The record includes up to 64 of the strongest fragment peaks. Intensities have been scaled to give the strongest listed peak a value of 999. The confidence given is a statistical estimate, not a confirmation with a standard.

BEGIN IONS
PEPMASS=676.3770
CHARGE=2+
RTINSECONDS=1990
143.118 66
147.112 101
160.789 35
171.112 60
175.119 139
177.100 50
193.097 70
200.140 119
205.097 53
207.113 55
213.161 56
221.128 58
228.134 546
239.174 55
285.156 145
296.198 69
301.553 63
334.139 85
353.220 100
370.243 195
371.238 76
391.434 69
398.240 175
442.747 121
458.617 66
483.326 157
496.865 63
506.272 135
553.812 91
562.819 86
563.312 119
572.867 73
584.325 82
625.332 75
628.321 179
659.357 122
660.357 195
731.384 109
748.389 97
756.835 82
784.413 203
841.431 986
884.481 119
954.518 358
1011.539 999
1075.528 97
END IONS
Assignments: 147.11 y1, 628.32 y6, 784.41 y8, 841.43 y9, 954.52 y10, 1011.54 y11, 506.27 y11++, 562.82 y12++, 228.13 b3, 398.24 b5, 200.14 a3, 370.24 a5, 143.12 internal-GI-CO, 171.11 internal-GI, 285.16 internal-GLGG
ID: GGILGLGGVGHMGVK, very strong
Precursor mass error: -3.5 ppm
Share of listed intensity explained: 62%
Bond coverage: 7 of 14
Neutral mass: 1350.739 Da
Residues whose order the peaks leave open: G1-I3, G8-V9, G10-V14

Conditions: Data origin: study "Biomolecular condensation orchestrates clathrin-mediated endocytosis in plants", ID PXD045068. Species: Arabidopsis thaliana. Recorded for this sample: strain: PSB-D; material: cell suspension culture. Digestion enzyme: trypsin. The instrument in this experiment was Q Exactive.